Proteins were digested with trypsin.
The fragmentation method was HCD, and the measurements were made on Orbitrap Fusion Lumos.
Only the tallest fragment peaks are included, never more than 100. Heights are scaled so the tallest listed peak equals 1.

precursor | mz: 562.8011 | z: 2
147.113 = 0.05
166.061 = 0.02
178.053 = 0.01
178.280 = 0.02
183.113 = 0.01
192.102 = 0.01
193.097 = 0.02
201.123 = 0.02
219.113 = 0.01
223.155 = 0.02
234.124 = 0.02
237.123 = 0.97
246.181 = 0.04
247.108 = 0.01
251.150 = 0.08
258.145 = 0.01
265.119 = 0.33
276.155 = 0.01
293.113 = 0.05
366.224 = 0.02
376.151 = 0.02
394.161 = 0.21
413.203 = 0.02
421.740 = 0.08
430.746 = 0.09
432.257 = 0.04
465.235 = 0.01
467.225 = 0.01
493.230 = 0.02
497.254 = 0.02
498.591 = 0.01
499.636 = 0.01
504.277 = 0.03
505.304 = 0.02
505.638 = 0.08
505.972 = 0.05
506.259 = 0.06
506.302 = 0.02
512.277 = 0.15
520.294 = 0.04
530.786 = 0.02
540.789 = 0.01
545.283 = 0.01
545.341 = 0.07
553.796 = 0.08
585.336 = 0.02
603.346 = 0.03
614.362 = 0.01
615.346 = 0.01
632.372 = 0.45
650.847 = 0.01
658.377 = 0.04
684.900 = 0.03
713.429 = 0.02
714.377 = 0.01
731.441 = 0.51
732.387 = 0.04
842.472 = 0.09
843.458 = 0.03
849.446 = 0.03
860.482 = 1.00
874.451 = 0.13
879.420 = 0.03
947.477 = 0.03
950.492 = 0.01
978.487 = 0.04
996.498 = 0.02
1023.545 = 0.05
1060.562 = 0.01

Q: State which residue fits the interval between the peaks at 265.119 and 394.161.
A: Difference 129.042, in line with glutamate (E) (residue mass 129.043).

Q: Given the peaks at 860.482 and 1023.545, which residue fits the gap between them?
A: The gap is 163.063, which matches tyrosine (Y), residue mass 163.063.

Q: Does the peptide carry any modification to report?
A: No modifications to list.

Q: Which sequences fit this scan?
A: TYEVSLREK - 99%

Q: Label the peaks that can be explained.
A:
147.113,y1
183.113,int SL-H2O
201.123,int SL
237.123,a2
247.108,b2-H2O
258.145,y2-H2O
265.119,b2
276.155,y2
293.113,int YE
366.224,y6 2+
376.151,b3-H2O
394.161,b3
421.740,y7-H2O 2+
430.746,y7 2+
432.257,y3
465.235,a4
493.230,b4
512.277,y8 2+
545.341,y4
553.796,p-H2O 2+
614.362,y5-H2O
615.346,y5-NH3
632.372,y5
713.429,y6-H2O
731.441,y6
842.472,y7-H2O
843.458,y7-NH3
849.446,b7
860.482,y7
950.492,a8
978.487,b8
1023.545,y8

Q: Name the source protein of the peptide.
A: DNA damage-binding protein 1 (DDB1, Q16531, Homo sapiens), residues 192 to 200 (shared; other genes: 1).

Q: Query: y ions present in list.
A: y1, y2, y3, y4, y5, y6, y7 and y8.

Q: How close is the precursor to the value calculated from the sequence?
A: Taking 562.8009 as the calculated m/z, the error equals +0.3 ppm.